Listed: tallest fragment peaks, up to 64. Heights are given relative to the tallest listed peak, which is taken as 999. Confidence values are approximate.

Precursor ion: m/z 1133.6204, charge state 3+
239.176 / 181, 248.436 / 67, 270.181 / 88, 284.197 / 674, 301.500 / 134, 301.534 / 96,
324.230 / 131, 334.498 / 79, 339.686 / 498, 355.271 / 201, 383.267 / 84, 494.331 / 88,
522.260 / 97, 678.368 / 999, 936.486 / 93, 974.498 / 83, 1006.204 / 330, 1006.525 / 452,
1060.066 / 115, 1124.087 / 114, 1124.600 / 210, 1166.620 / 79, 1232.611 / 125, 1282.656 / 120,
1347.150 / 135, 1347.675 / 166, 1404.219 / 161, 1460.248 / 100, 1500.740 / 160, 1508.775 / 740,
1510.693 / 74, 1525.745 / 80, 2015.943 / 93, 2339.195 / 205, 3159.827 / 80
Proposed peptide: IGIVPLLETTDELKAADVILEGMLADPSYRR [0.60]
Measured neutral mass: 3397.839 Da
Assignments: y5 = 678.368, y27 2+ = 1508.775, b3 = 284.197, y5 2+ = 339.686, a4 = 355.271, y24 2+ = 1347.150, y23 2+ = 1282.656, y20 2+ = 1124.087, y26 2+ = 1460.248, internal-GIV = 270.181, b4 = 383.267

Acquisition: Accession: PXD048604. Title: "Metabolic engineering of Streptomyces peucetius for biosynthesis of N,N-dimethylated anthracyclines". The biological material was derived from Streptomyces peucetius subsp. caesius. Proteolysis was carried out with trypsin. Instrument and fragmentation method: Q Exactive HF, HCD.